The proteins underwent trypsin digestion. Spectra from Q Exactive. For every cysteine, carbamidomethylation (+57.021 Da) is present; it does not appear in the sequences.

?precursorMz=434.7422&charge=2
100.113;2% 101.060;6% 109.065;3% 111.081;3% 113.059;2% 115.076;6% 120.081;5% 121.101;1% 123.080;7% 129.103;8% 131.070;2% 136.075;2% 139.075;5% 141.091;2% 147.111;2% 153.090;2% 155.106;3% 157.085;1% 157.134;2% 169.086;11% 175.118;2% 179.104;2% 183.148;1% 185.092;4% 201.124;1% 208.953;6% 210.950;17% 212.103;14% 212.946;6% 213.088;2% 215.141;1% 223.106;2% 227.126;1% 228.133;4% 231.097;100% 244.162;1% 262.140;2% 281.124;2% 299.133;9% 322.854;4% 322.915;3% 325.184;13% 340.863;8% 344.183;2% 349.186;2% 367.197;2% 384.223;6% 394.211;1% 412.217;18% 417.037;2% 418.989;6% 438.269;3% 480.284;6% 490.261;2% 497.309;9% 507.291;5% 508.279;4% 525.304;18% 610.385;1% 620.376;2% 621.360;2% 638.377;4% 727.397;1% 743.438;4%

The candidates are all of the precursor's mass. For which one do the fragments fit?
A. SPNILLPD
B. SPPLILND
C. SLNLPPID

A fits best. Matched fragment ions of the b and y series: 7 for A, 1 for B and 3 for C.

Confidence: 0.95
Annotation:
y2	231.097
y3	344.183
b2	185.092
b3	299.133
b4	412.217
b5	525.304
b6	638.377
y2-H2O	213.088
b3-H2O	281.124
b4-H2O	394.211
b5-H2O	507.291
b5-NH3	508.279
b6-H2O	620.376
b6-NH3	621.360
a4	384.223
a5	497.309
internal PN	212.103
internal NI	228.133
internal PNI	325.184
internal PNIL	438.269